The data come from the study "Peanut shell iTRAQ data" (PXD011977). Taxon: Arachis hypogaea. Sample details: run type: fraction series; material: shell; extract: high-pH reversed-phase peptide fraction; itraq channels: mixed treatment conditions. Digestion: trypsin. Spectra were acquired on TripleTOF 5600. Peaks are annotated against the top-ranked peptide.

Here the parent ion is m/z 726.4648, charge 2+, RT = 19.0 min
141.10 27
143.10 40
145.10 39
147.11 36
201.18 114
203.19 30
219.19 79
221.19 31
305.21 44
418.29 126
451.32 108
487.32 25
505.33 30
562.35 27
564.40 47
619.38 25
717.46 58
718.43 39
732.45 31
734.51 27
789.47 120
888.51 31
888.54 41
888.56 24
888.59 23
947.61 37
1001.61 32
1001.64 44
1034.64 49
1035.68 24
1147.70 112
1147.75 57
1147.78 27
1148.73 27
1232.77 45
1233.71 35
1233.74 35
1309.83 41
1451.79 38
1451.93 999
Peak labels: y1 +K[+304.2054] 451.32; y2 +I 564.40; y4 +AV 734.51; y7 +GGV 947.61; y8 +S 1034.64; b1 +[+304.2054]-L 418.29; b2 +S 505.33; b3 +G 562.35; b4 +G 619.38; b5 +V 718.43; b6 +A 789.47; b7 +V 888.54; b8 +I 1001.64; b2-H2O 487.32; precursor-H2O²⁺ 717.46; precursor 1451.93
First choice: [+304.2054]-LSGGVAVIK[+304.2054] (prob. 50%) / [+304.2054]-LSGGVAVLK[+304.2054] (prob. 50%)
I/L variants: identical fragment masses.